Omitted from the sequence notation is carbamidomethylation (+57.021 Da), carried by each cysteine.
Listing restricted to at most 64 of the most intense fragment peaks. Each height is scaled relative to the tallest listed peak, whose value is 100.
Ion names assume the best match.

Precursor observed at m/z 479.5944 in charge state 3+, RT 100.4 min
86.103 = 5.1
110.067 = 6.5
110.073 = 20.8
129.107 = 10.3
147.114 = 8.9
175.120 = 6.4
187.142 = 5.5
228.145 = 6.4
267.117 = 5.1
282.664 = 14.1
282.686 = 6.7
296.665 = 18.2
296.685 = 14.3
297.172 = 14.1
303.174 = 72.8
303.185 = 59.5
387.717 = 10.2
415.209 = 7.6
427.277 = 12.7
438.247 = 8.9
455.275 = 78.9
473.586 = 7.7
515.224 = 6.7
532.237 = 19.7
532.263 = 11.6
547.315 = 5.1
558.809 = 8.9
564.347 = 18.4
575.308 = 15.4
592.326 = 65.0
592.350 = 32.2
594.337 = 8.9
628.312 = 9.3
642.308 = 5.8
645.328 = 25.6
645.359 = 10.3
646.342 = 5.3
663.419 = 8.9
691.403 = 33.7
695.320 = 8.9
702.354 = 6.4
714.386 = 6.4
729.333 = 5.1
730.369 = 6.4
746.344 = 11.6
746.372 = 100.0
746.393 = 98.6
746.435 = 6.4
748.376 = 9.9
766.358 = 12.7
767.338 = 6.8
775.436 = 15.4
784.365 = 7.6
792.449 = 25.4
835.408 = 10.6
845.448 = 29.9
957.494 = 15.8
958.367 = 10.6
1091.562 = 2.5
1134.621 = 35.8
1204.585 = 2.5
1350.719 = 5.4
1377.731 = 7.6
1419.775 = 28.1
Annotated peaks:
y_6: 746.37
b_4: 455.28
y_2: 303.17
b_5: 592.33
b_10: 1134.62
b_6: 691.40
y_7: 845.45
y_5: 645.33
b_7: 792.45
imm H: 110.07
y_4: 532.24
b_5++: 296.67
b_7-NH3: 775.44
b_5-NH3: 575.31
a_4: 427.28
b_7-H2O++: 387.72
y_5-NH3: 628.31
b_10-H2O++: 558.81
b_4-NH3: 438.25
prec-H2O+++: 473.59
y_4-NH3: 515.22
y_1: 175.12
b_2: 228.15
Best match: RALNHVTINDQR
Probability: 99%
Elemental formula: C59H101N23O19 | Calculated mass: 1435.7644 Da | Explained intensity: 54% | Bonds covered: 8 of 11 | Source protein: Lipid A 1-phosphatase (lpxE, O24866) | Position in protein: 98-109 | Precursor neutral mass: 1435.761 Da

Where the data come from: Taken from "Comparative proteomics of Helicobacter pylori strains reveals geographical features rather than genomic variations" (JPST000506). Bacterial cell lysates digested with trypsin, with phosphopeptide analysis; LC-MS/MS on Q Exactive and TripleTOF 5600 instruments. Conditions of this sample: organism: Helicobacter pylori. Digestion: trypsin.